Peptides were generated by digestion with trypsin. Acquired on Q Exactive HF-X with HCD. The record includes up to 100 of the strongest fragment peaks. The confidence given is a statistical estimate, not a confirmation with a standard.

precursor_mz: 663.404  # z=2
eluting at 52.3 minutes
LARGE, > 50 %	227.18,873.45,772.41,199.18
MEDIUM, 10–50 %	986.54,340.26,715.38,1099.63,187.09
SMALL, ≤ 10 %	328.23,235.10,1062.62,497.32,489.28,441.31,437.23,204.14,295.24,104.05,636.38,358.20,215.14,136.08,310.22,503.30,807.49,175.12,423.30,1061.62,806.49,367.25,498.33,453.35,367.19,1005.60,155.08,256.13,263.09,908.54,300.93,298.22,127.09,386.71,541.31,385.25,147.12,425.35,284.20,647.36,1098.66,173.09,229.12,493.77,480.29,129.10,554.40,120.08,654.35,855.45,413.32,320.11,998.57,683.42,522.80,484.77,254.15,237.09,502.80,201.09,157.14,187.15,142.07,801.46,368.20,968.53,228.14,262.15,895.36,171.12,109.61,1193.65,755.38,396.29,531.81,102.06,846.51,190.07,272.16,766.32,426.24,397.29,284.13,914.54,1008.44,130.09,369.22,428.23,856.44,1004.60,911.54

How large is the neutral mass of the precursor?
First m/z − 1.00728, then × 2: 1324.793 Da.

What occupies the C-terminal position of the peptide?
It is arginine (R).

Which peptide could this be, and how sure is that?
LLIITGPEGGLSR (prob. 99%)

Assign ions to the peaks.
102.06 = E immonium; 127.09 = internal GP-28; 155.08 = internal GP; 171.12 = internal GL; 175.12 = y1; 187.15 = internal IT-28; 199.18 = a2; 215.14 = internal IT; 227.18 = b2; 228.14 = internal GGL; 254.15 = internal ITG-18; 256.13 = internal TGP; 262.15 = y2; 272.16 = internal ITG; 284.13 = internal GPE; 310.22 = internal IIT-18; 328.23 = internal IIT; 340.26 = b3; 358.20 = y7^2+; 369.22 = internal ITGP; 385.25 = internal IITG; 386.71 = y8^2+; 425.35 = a4; 428.23 = y9-18^2+; 437.23 = y9^2+; 441.31 = internal LIIT; 453.35 = b4; 484.77 = y10-18^2+; 489.28 = y5; 493.77 = y10^2+; 541.31 = y11-18^2+; 554.40 = b5; 715.38 = y7; 755.38 = y8-17; 772.41 = y8; 855.45 = y9-18; 856.44 = y9-17; 873.45 = y9; 968.53 = y10-18; 986.54 = y10; 1099.63 = y11
Apparently also in the isolation window: MMGPTGIGVLYGK, 2+, precursor 662.36. Ions: 147.12 = y1; 204.14 = y2; 263.09 = b2; 320.11 = b3; 480.29 = y4; 636.38 = y6; 806.49 = y8; 1004.60 = y10; 1061.62 = y11